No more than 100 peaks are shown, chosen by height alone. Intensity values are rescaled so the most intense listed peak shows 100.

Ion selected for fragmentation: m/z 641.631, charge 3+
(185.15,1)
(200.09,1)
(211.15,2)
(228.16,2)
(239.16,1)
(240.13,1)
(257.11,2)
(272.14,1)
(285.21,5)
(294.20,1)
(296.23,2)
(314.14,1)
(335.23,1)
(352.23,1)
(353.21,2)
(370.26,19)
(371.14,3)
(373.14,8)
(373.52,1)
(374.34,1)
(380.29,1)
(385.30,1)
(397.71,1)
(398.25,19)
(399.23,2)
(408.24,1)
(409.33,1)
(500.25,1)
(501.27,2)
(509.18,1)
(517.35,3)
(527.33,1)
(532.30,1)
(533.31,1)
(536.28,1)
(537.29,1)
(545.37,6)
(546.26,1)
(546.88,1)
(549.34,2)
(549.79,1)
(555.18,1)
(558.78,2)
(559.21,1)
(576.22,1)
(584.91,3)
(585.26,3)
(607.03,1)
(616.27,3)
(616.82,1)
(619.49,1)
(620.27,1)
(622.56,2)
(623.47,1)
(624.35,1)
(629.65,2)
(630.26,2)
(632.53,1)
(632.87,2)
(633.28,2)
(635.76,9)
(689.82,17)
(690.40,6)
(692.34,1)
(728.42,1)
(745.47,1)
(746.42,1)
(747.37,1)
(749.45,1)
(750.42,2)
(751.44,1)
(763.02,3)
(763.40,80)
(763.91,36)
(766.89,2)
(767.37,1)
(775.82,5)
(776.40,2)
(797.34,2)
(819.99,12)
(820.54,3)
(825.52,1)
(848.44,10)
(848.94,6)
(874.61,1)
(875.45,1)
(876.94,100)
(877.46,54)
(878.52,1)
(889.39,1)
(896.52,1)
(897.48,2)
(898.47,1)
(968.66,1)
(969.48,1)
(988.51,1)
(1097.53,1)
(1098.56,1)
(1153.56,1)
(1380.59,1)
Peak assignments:
- 373.14: y3 +PEK
- 616.27: y10^2+
- 689.82: y11^2+ +F
- 763.40: y12^2+ +F
- 819.99: y13^2+ +I
- 848.44: y14^2+ +G
- 876.94: y15^2+ +G
- 585.26: y15^3+
- 285.21: b4
- 398.25: b5 +I
- 545.37: b6 +F
- 775.82: b14^2+
- 257.11: a4
- 370.26: a5
- 635.76: precursor-H2O^3+
- 399.23: b5 isotope
- 546.26: b6 isotope
Peptide matches: {"GLGGIFFDDQNDRDPEK": "very strong"}
Explained intensity: 60% | Cleavages seen: 7 of 16 | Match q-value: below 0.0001

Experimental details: The sample comes from Prymnesium parvum. Recorded for this sample: strain: 12B1; material: lyophilized cell pellet; extract: tryptic peptides (urea/SDS lysate). Protease used: trypsin. Spectra were recorded on Orbitrap Fusion using CID fragmentation. Fragment tolerance: 0.5 m/z.